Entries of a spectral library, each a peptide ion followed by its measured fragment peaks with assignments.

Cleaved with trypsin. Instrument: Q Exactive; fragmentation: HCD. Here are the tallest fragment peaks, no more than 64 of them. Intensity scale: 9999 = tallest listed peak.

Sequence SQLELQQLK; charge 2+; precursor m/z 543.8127
181.06,3825 183.11,260 188.10,450 [a(2)] 196.14,325 197.13,1450
199.07,2209 [b(2)-17] 214.15,305 [int. QL-28] 215.14,1048 [int. LE-28] 216.10,9999 [b(2)] 224.14,278
225.12,990 [int. LE-18] 230.11,263 237.12,323 239.11,889 240.10,1205
242.15,2420 [int. QL] 243.13,2597 [int. LE] 257.12,1821 [int. QQ] 260.20,1333 [y(2)] 284.16,398
312.16,262 [b(3)-17] 325.19,396 327.50,334 329.18,1201 [b(3)] 353.18,2839 [int. QLE-18]
354.17,349 356.22,848 [int. LEL] 370.21,2175 [int. LQQ] 370.25,1367 [y(3)-18] 371.19,1036 [int. QLE]
371.23,1927 [y(3)-17] 388.26,1872 [y(3)] 394.16,283 428.86,811 429.85,265
430.84,283 456.69,345 458.22,355 [b(4)] 466.27,287 467.25,361
472.75,398 481.24,929 482.25,305 484.28,487 [int. QLEL] 486.71,495
491.29,276 [y(8)-18^2+] 498.30,1288 [y(4)-18] 499.29,2344 [y(4)-17] 500.29,835 [y(8)^2+] 501.30,322
508.78,283 516.31,1288 [y(4)] 563.23,285 594.33,362 612.34,1467
629.40,3847 [y(5)] 740.43,1063 [y(6)-18] 741.42,296 [y(6)-17] 758.44,3984 [y(6)] 854.50,333 [y(7)-17]
871.52,4838 [y(7)] 982.56,497 [y(8)-17] 1058.62,312 1065.38,303
Conf.: 99%

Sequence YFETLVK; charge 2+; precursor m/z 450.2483
185.09,121 185.16,444 186.09,115 187.14,796 189.09,116
195.08,231 197.13,142 199.18,528 201.12,715 203.10,145
213.09,1460 214.12,107 215.14,1072 219.15,134 228.17,222 [y(2)-18]
229.12,424 231.10,948 238.12,221 246.18,2590 [y(2)] 249.12,785
251.15,108 252.13,132 255.15,484 277.12,1802 280.17,229
283.14,3899 [a(2)] 298.18,107 308.16,402 311.14,507 [b(2)] 314.21,318 [int. TLV]
326.17,2043 [int. ETL-18] 326.89,192 331.16,126 344.18,1195 [int. ETL] 359.27,760 [y(3)]
360.16,1759 [int. FET-18] 366.18,146 378.17,2134 [int. FET] 396.86,561 401.17,141
413.88,1764 414.87,9999 415.25,130 427.22,135 431.89,1014
432.88,2768 443.25,164 [int. ETLV] 445.24,219 447.22,189 453.21,133
460.31,1203 [y(4)] 463.25,232 472.29,519 473.24,772 491.25,449 [int. FETL]
562.33,127 566.30,133 571.35,840 [y(5)-18] 589.35,2001 [y(5)] 672.40,1306
736.43,1400 [y(6)] 743.44,424 759.42,221 879.42,203
Conf.: 99%